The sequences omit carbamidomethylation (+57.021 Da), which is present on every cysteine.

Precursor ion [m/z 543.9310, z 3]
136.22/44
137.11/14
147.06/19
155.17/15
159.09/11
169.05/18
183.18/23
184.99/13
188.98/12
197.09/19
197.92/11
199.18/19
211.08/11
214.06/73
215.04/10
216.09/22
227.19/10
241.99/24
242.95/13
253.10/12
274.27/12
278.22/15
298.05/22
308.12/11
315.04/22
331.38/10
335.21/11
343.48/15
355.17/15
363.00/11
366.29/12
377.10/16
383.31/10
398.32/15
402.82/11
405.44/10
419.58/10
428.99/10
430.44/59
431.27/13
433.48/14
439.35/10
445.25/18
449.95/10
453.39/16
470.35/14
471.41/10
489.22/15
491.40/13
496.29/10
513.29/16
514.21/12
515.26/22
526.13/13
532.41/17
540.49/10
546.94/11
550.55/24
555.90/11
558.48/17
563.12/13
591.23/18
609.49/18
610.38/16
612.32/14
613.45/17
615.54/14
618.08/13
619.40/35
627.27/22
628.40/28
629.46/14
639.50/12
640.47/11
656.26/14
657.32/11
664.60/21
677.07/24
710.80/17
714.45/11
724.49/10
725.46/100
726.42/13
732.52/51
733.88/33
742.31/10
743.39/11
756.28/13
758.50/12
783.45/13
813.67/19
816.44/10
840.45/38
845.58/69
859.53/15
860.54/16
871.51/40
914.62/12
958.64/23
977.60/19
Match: YNDFLHDPLSLCK[Label:13C(6)15N(2)] 99%
Error: -2.2 ppm; Explained intensity: 23%; Observed mass: 1628.771 Da
Fragment ions: 155.17 [y1], 515.26 [y4], 628.40 [y5], 725.46 [y6], 840.45 [y7], 977.60 [y8], 619.40 [y10^2+], 677.07 [y11^2+], 733.88 [y12^2+], 278.22 [b2], 453.39 [b7^2+], 558.48 [b9^2+], 136.22 [imm. Y], 629.46 [y5 13C], 726.42 [y6 13C]

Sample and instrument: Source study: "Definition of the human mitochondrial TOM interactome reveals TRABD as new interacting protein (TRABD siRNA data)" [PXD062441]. Sample organism: Homo sapiens. SILAC-labelled HEK293 Flp-In T-REx cells, siRNA knockdown for 72 h, equal lysate amounts mixed, urea lysis, reduction/alkylation, tryptic in-solution digestion; Vanquish Neo UHPLC coupled to Orbitrap Ascend Tribrid. Conditions of this sample: strain: HEK293 Flp-In T-REx; material: whole cell lysate; medium: SILAC DMEM high glucose with 10% dialyzed FBS; time: 72 h after siRNA transfection; silac mix: TRABD siRNA versus non-targeting siRNA. Protein cleavage by trypsin. Acquired on Orbitrap Ascend with HCD. MS2 resolution: low (0.5 m/z tolerance).